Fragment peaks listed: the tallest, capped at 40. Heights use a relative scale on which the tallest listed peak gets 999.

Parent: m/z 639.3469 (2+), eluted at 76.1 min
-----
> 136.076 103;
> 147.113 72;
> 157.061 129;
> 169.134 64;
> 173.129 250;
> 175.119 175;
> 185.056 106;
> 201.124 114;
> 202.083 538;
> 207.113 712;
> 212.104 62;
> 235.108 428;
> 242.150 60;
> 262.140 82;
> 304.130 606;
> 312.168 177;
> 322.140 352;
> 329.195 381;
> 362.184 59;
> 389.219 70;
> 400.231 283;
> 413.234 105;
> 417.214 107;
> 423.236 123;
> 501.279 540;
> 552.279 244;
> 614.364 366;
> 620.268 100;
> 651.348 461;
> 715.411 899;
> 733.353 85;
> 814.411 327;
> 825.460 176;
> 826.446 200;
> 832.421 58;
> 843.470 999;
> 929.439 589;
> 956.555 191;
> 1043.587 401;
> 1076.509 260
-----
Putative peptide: SFSIQTLTAPGR [99%]
Modifications: none
Precursor error: +1.3 ppm
Explained intensity: 68%
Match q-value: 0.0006
Taxon: Danio rerio
Precursor neutral mass: 1276.679 Da
Marked peaks: internal-SI-CO (173.129); y1 (175.119); internal-SI (201.124); a2 (207.113); b2 (235.108); internal-IQ (242.150); b3-H2O (304.130); y3-NH3 (312.168); b3 (322.140); y3 (329.195); y4 (400.231); y8-H2O^2 (413.234); b4-H2O (417.214); y5 (501.279); y6 (614.364); y7 (715.411); y8-H2O (825.460); y8-NH3 (826.446); y8 (843.470); y9 (956.555); y10 (1043.587)

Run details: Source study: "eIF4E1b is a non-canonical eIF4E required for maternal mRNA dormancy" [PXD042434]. Material from Danio rerio was analysed. The digesting enzyme was trypsin. Fragmented by HCD.